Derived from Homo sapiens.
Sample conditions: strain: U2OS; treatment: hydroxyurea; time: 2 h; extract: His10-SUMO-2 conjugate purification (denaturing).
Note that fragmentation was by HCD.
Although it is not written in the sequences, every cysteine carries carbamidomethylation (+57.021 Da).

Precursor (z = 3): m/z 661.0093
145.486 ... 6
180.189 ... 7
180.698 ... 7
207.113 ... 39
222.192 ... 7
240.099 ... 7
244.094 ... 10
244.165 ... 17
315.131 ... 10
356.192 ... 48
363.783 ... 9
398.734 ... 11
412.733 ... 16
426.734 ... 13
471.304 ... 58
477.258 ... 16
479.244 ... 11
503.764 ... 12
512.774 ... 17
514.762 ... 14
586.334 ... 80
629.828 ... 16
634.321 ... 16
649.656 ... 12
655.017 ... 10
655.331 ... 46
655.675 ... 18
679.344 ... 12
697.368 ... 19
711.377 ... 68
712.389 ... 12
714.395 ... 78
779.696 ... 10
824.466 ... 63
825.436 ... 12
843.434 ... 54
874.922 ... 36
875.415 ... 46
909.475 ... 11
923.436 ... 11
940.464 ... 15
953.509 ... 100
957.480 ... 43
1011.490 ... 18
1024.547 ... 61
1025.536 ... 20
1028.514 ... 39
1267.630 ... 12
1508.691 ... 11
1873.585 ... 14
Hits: {"TPLRQDLEANEQDARPK": "near certain"}
Formula: C82H137N27O30
Precursor error: +1.8 ppm
Share of listed intensity explained: 73%
Neutral mass: 1980.006 Da
Stretches of unproven order: T1-D6, A14-R15, P16-K17
Ion assignments:
145.486 ... 6 (?)
180.189 ... 7 (?)
180.698 ... 7 (?)
207.113 ... 39 (?)
222.192 ... 7 (?)
240.099 ... 7 (?)
244.094 ... 10 (int QD)
244.165 ... 17 (y2)
315.131 ... 10 (int EAN)
356.192 ... 48 (b6²⁺)
363.783 ... 9 (?)
398.734 ... 11 (?)
412.733 ... 16 (b7²⁺)
426.734 ... 13 (?)
471.304 ... 58 (y4)
477.258 ... 16 (b8²⁺)
479.244 ... 11 (y8²⁺)
503.764 ... 12 (b9-H2O²⁺)
512.774 ... 17 (b9²⁺)
514.762 ... 14 (y9²⁺)
586.334 ... 80 (y5)
629.828 ... 16 (?)
634.321 ... 16 (b11²⁺)
649.656 ... 12 (?)
655.017 ... 10 (?)
655.331 ... 46 (precursor-NH3³⁺)
655.675 ... 18 (?)
679.344 ... 12 (?)
697.368 ... 19 (y6-NH3)
711.377 ... 68 (b6)
712.389 ... 12 (?)
714.395 ... 78 (y6)
779.696 ... 10 (?)
824.466 ... 63 (b7)
825.436 ... 12 (y7-H2O)
843.434 ... 54 (y7)
874.922 ... 36 (?)
875.415 ... 46 (?)
909.475 ... 11 (?)
923.436 ... 11 (?)
940.464 ... 15 (y8-NH3)
953.509 ... 100 (b8)
957.480 ... 43 (y8)
1011.490 ... 18 (y9-NH3)
1024.547 ... 61 (b9)
1025.536 ... 20 (?)
1028.514 ... 39 (y9)
1267.630 ... 12 (b11)
1508.691 ... 11 (?)
1873.585 ... 14 (?)